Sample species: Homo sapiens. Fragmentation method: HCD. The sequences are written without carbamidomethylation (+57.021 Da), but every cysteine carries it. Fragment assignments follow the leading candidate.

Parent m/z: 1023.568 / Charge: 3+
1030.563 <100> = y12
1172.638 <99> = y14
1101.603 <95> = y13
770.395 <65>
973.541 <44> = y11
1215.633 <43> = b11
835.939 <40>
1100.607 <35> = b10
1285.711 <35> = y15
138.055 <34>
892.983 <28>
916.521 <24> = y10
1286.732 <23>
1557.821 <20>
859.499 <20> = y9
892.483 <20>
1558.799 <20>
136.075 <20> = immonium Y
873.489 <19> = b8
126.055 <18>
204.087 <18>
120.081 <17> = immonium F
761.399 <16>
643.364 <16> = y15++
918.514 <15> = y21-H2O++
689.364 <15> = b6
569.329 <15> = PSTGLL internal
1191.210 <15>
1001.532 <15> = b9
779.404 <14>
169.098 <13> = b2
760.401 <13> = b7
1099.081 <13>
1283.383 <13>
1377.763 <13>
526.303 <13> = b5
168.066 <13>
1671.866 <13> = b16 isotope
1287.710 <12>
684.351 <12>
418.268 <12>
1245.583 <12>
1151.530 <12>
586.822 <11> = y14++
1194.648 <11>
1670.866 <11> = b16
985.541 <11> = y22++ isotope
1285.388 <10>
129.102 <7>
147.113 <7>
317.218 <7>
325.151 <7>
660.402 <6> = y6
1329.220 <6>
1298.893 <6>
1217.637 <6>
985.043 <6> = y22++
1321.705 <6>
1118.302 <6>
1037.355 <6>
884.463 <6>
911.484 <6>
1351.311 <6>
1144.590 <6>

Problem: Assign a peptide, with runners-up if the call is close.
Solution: APFPLYALQVDPSTGLLIAAGGGGAAKTGIKN
Reliability: 98%
Other contenders: none in contention

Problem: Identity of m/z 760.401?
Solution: The ion at m/z 760.401 is b7, corresponding to the first 7 residues (APFPLYA), charge 1+.